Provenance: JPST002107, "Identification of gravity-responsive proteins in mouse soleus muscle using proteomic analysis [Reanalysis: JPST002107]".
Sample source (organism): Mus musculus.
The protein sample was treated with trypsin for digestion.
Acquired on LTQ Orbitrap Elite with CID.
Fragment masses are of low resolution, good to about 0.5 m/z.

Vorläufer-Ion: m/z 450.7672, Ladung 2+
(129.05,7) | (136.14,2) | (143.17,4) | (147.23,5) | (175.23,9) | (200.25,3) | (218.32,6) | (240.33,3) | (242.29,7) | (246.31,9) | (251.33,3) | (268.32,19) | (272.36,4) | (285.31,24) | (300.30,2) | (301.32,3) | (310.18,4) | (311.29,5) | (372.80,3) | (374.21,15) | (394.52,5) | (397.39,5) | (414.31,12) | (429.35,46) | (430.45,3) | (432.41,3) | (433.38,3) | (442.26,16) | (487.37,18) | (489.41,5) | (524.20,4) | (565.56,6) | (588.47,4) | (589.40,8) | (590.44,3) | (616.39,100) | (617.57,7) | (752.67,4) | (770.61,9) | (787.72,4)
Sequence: IK(+43.01)ELQAR [40%]; else LK(+43.01)ELQAR [40%]; else (+43.01)-IKELQAR [5%]
Labelled peaks, taking the likeliest candidate: 175.23 is y1, 246.31 is y2, 268.32 is b2-NH3, 285.31 is b2, 374.21 is y3, 397.39 is b3-NH3, 414.31 is b3, 487.37 is y4, 616.39 is y5, 617.57 is y5 13C